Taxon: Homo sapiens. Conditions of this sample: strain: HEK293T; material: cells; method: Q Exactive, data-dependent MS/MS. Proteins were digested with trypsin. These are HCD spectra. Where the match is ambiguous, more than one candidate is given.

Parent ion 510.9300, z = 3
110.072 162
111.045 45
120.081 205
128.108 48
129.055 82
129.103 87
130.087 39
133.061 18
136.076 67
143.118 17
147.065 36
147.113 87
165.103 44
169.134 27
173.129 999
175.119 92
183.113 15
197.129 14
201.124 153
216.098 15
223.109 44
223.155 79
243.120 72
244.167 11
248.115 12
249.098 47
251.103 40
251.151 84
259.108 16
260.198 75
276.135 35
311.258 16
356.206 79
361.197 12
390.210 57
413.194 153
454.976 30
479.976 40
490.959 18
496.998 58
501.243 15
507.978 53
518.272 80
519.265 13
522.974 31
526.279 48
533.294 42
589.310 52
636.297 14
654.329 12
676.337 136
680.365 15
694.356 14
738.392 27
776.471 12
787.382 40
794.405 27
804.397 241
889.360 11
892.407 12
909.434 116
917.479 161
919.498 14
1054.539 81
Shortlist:
1. SIFQ(deam)HIQSAQSQR: 0.60
2. SIFQHIQSAQSQR as its M+1 isotope: 0.35
Either deamidation, or the instrument picked a heavier isotope.
Protein match: Thyroid hormone receptor-associated protein 3 (THRAP3, Q9Y2W1) | Species: Homo sapiens
Fragment matches for the leading candidate: 175.119 -> y1+ +R; 390.210 -> y3+ +SQ; 518.272 -> y4+ +Q; 589.310 -> y5+ +A; 676.337 -> y6+ +S; 804.397 -> y7+ +Q; 917.479 -> y8+ +I; 1054.539 -> y9+ +H; 201.124 -> b2+ +SI; 501.243 -> y4-NH3+; 519.265 -> y9-NH3++; 183.113 -> b2-H2O+; 173.129 -> a2+; 216.098 -> internal QS; 223.155 -> internal HI-CO; 251.151 -> internal HI; 110.072 -> immonium H; 120.081 -> immonium F